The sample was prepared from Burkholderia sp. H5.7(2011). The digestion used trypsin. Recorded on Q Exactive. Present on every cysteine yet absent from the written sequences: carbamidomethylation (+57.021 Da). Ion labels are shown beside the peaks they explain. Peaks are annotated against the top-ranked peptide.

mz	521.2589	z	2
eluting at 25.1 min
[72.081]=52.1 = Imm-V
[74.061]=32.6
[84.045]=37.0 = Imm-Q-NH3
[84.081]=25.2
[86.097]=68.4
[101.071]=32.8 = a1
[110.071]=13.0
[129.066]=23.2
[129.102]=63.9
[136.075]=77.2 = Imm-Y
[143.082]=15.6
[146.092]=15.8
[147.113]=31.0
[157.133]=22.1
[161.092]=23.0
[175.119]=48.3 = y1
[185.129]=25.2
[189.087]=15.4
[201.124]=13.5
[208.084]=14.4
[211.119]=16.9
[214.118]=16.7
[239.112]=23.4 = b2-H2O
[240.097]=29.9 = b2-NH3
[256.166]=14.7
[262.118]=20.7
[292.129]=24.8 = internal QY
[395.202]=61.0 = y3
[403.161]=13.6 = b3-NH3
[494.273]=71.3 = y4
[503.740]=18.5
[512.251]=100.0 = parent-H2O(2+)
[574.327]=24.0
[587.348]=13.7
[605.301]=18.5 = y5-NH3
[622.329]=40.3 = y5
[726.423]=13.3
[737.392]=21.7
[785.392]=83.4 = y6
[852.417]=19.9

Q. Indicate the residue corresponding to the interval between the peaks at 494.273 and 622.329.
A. That is a gap of 128.056, so it matches glutamine (Q) (residue mass 128.059).

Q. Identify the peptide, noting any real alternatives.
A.
  QQYQVGYR, 99%

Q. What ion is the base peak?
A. The m/z 512.251 peak is parent-H2O(2+), meaning the whole peptide after loss of water.

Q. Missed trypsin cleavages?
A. There are none.